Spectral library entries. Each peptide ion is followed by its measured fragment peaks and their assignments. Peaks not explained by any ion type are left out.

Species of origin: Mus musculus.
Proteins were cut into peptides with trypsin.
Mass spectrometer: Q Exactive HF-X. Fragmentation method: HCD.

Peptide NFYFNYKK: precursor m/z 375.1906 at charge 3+
84.0813: 0.215 imm K-NH3
87.0558: 0.157 a1
120.0809: 1.000 imm F
129.1022: 0.325 y1-H2O
136.0756: 0.753 imm Y
234.1236: 0.163 a2
262.1191: 0.095 b2
292.1656: 0.082 int YK
350.1946: 0.325 y5++
425.1792: 0.035 b3
431.7269: 0.071 y6++
438.2705: 0.120 y3
552.3134: 0.173 y4
699.3813: 0.111 y5
Conf.: 99%

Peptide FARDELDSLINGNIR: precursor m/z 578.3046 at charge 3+
120.0810: 0.457 imm F
175.1192: 0.273 y1
200.1395: 0.147 int IN-CO
201.1236: 0.172 int SL
228.1343: 0.116 int IN
288.2033: 0.146 y2
459.2690: 0.231 y4
573.3102: 1.000 y5
619.2834: 0.081 b5
686.3991: 0.470 y6
732.3622: 0.075 b6
799.4731: 0.046 y7
847.3943: 0.230 b7
886.5040: 0.046 y8
916.4175: 0.216 b8-H2O
934.4272: 0.352 b8
1019.5133: 0.138 a9
1047.5089: 0.209 b9
1160.5834: 0.017 b10
Conf.: 99%

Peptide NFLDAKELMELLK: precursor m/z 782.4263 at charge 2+
120.0810: 0.423 imm F
129.1024: 0.503 y1-H2O
130.0864: 0.195 y1-NH3
147.1129: 0.396 y1
234.1238: 1.000 a2
260.1971: 0.244 y2
262.1188: 0.624 b2
358.1743: 0.045 b3-NH3
373.2814: 0.124 y3
374.1745: 0.051 int ELM
375.2032: 0.246 b3
473.2044: 0.033 b4-NH3
487.2569: 0.025 int LMEL
490.2286: 0.099 b4
502.3282: 0.076 y4
537.8144: 0.065 y9++
561.2651: 0.052 b5
595.3293: 0.076 y10++
633.3665: 0.080 y5
651.8706: 0.128 y11++
725.4066: 0.084 y12++
746.4482: 0.115 y6
818.3976: 0.066 b7
857.4817: 0.052 y7-H2O
875.4910: 0.190 y7
1003.5873: 0.126 y8
1074.6250: 0.180 y9
1189.6465: 0.311 y10
1302.7350: 0.177 y11
1417.7346: 0.022 b12
Conf.: 99%